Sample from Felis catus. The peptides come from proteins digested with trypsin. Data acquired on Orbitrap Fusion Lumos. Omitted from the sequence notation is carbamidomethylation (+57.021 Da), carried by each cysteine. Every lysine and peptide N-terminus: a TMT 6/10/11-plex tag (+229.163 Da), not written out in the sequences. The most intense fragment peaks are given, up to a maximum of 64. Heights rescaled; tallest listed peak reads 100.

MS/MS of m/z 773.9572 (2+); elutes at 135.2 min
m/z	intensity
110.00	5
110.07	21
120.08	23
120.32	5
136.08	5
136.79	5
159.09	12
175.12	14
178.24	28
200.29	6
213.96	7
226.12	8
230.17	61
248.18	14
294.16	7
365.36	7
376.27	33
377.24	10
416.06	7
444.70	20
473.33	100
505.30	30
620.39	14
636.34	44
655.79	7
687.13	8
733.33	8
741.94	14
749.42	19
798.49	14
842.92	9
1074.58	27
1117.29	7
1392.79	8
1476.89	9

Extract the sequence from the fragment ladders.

The precursor ion (m/z 773.9572, charge 2+) has a neutral mass of 1545.900 Da.

Here is the y series, read from the C-terminus and starting from water plus a proton (19.018):
y1 376.27: +357.25 = K(+229.16)
y2 473.33: +97.06 = P
y(n) 798.49: +325.16 = an unread stretch
Last y ion to MH+: 748.42 = an unread stretch

The b ladder begins at 1.007 (a proton) and is read from the N-terminus:
b1 377.24: +376.23 = F with the terminal +229.16
b2 505.30: +128.06 = Q
b3 636.34: +131.04 = M
b4 749.42: +113.08 = L/I
b(n) 1074.58: +325.16 = an unread stretch
Going from the last b ion to the whole peptide (MH+ minus water): 454.32 = a gap consistent with K(+229.16) + P

Together the steps give FQML<325.16>PK, with each open stretch written as its mass. L is written for L/I.

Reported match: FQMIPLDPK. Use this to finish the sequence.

The gap of 325.16 is PLD, calculated 325.164.
Calculated mass 1545.899 Da; observed 1545.900 Da.

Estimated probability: 0.99
Ions assigned: 473.33: y2 | 230.17: tag ion | 636.34: b3 | 376.27: y1 | 505.30: b2 | 1074.58: b7 | 120.08: imm F | 749.42: b4 | 798.49: y5 | 377.24: b1